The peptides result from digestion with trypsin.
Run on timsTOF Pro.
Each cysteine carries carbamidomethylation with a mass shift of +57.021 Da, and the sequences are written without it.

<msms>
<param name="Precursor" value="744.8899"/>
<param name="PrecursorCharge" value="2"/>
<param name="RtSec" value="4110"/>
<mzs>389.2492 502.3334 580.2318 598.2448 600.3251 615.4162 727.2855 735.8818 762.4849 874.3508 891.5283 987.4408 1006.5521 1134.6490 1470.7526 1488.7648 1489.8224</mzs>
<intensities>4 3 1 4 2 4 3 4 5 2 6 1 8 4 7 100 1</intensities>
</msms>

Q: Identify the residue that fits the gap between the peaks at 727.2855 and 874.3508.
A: The difference is 147.0653, which corresponds to phenylalanine (F), residue mass 147.0684.

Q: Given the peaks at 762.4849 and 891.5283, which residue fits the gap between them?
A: The gap equals 129.0434 and corresponds to glutamate (E), which has a residue mass of 129.0426.

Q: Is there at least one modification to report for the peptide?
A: Yes. Mods: cyclisation to pyroglutamate on the N-terminus.

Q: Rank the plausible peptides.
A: (pyro)-QNEKDEFLITLR - secure, 99%

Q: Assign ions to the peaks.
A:
precursor: 1488.7648
y8: 1006.5521
y7: 891.5283
y6: 762.4849
y5: 615.4162
precursor-H2O²⁺: 735.8818
y3: 389.2492
y9: 1134.6490
b5: 598.2448
b6: 727.2855
y4: 502.3334
b7: 874.3508
b5-H2O: 580.2318
b8: 987.4408

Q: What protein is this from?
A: Uncharacterized protein LOC109066463 isoform X1 (LOC109066463, A0A9Q9XTK0, Cyprinus carpio), residues 224 to 235 (other genes whose proteins hold it: 7).

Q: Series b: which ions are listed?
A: b5, b6, b7 and b8.

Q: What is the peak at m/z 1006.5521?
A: The peak at m/z 1006.5521 belongs to y8, i.e. the last 8 residues (DEFLITLR), charge 1+.

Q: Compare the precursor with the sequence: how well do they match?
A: Theoretical m/z 744.8883; mass error +2.2 ppm.